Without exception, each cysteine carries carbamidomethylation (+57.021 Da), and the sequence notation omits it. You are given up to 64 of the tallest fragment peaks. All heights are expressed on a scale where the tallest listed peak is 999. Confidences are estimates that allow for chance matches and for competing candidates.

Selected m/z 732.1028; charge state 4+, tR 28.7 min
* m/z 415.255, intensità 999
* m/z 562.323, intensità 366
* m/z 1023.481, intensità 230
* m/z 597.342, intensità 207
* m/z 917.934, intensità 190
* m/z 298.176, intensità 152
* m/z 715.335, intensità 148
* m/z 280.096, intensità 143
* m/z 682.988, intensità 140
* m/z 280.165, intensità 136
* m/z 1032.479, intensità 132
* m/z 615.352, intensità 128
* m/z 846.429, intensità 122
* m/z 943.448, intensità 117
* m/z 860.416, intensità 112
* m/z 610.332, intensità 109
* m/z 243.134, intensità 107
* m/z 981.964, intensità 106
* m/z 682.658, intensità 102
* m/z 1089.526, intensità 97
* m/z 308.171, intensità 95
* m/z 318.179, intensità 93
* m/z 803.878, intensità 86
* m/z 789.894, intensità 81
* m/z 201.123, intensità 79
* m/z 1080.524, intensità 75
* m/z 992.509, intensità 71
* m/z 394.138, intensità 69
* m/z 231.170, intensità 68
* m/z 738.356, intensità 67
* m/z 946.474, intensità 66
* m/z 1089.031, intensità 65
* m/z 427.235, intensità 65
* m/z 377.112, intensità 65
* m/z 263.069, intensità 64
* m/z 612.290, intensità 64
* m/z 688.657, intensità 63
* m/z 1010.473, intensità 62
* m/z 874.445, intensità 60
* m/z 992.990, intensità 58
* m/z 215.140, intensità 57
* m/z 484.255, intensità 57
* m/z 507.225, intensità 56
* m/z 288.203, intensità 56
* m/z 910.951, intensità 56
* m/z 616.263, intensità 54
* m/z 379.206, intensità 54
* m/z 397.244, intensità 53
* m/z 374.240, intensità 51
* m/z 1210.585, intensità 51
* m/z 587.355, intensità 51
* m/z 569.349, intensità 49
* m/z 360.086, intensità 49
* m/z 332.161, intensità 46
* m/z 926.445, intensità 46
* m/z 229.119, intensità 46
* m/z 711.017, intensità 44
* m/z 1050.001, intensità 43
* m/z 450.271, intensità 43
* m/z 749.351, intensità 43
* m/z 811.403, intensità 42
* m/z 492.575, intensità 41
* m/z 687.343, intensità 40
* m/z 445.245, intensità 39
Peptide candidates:
  VAHAKEENLSMHQMLDQTLLELNNM[Oxidation] 99%
Calculated mass: 2924.3830 Da; Precursor error: -0.3 ppm; Bond coverage: 14 of 24; Residues the ladder does not order: V1-H3, K5-L9, S10-M11, H12-Q13, L20-E21, N24-M25
Interpreted peaks: 263.069 = y2-NH3, 280.096 = y2, 308.171 = b3, 332.161 = int LSM, 377.112 = y3-NH3, 379.206 = b4, 394.138 = y3, 492.575 = b13 3+, 507.225 = y4, 612.290 = b16 3+, 688.657 = b18 3+, 738.356 = b13 2+, 749.351 = y6, 803.878 = b14 2+, 860.416 = b15 2+, 917.934 = b16 2+, 981.964 = b17 2+, 992.509 = b9, 1023.481 = b18-H2O 2+, 1032.479 = b18 2+, 1080.524 = b19-NH3 2+, 1089.031 = b19 2+, 1089.526 = b19 2+ iso1, 1210.585 = b11

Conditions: Sampled organism(s): Homo sapiens. Experimental condition: material: cell-derived xenograft tumor; extract: HA-agarose immunoprecipitate, tryptic digest. Digestion protease: trypsin. Acquisition details: instrument Q Exactive HF, fragmentation HCD.